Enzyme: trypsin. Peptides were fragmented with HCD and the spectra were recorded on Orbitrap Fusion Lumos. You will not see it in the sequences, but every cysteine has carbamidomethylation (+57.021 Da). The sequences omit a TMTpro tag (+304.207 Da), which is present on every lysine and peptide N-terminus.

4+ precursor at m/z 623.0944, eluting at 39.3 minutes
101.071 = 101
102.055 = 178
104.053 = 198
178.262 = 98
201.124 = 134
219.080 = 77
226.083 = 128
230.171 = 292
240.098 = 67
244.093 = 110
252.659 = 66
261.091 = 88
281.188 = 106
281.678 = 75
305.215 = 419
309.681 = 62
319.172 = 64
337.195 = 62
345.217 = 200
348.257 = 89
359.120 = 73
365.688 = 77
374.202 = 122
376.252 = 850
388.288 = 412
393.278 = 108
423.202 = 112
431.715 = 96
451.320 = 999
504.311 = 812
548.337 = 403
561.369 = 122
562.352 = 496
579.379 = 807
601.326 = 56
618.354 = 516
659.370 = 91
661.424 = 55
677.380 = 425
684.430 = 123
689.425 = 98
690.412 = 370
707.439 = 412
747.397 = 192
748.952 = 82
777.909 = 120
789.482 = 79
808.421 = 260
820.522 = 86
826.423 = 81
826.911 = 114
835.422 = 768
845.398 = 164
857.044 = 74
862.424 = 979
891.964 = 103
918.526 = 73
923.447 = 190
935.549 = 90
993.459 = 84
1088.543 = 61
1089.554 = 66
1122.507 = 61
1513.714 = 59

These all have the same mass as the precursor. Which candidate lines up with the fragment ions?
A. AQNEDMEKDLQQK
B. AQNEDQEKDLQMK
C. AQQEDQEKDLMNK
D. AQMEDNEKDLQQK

The answer is AQNEDMEKDLQQK, option A. How many b and y ions match? 17 for A, 6 for B, 3 for C and 14 for D.

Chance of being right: 0.99
Fragment ions: 451.320: y1, 579.379: y2, 707.439: y3, 820.522: y4, 935.549: y5, 684.430: y6²⁺, 748.952: y7²⁺, 376.252: b1, 504.311: b2, 618.354: b3, 747.397: b4, 862.424: b5, 993.459: b6, 1122.507: b7, 777.909: b8²⁺, 835.422: b9²⁺, 891.964: b10²⁺, 561.369: y2-H2O, 562.352: y2-NH3, 281.678: y2-NH3²⁺, 689.425: y3-H2O, 690.412: y3-NH3, 918.526: y5-NH3, 601.326: b3-NH3, 845.398: b5-NH3, 826.423: b9-H2O²⁺, 826.911: b9-NH3²⁺, 348.257: a1, 226.083: int(NE-H2O), 244.093: int(NE), 261.091: int(ME), 359.120: int(NED), 548.337: int(KD), 659.370: int(EKD-H2O), 661.424: int(KDL), 677.380: int(EKD), 789.482: int(KDLQ), 808.421: int(DMEK), 101.071: immonium Q, 102.055: immonium E, 104.053: immonium M, 305.215: whole tag